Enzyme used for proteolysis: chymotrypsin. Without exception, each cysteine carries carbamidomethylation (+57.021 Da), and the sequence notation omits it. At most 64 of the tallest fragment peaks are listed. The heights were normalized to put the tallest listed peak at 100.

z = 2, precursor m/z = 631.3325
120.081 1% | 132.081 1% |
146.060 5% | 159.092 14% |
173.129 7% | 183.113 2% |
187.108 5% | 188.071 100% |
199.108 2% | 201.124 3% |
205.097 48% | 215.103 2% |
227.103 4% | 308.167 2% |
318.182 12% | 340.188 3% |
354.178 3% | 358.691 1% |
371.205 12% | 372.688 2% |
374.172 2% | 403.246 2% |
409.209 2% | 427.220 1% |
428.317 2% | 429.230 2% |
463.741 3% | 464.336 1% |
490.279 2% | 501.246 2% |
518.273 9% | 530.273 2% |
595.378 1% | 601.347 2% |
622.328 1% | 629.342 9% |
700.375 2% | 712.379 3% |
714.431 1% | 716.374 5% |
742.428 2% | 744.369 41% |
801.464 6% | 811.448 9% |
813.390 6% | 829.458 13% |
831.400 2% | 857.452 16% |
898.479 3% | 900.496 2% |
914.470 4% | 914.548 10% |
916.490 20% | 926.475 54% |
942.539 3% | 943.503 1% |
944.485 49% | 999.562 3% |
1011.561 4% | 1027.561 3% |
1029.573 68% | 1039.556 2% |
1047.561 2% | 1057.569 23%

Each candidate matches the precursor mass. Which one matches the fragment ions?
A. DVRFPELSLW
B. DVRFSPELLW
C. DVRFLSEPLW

A (DVRFPELSLW). Matching the b and y ions to the spectrum gives 13 for A, 9 for B and 8 for C.

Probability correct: 99%
Peak identities: a9 1029.573, b8-H2O 926.475, b8 944.485, y1 205.097, b6 744.369, b9 1057.569, a8 916.490, b7 857.452, Imm-W 159.092, a7 829.458, y2 318.182, b3 371.205, b4 518.273, int(LS-CO) 173.129, a6 716.374, a2 187.108, int(PE) 227.103, b3-NH3 354.178, int(LS) 201.124, int(PEL) 340.188, b8-H2O(2+) 463.741, y8 1047.561, a4 490.279, b6(2+) 372.688, b5(2+) 308.167, b9-H2O 1039.556, int(LS-H2O) 183.113, int(FPE) 374.172, int(VRF) 403.246, b2 215.103, int(RFPE) 530.273, b4-NH3 501.246, int(PE-CO) 199.108, b7(2+) 429.230, precursor-H2O(2+) 622.328, int(PELS) 427.220, Imm-F 120.081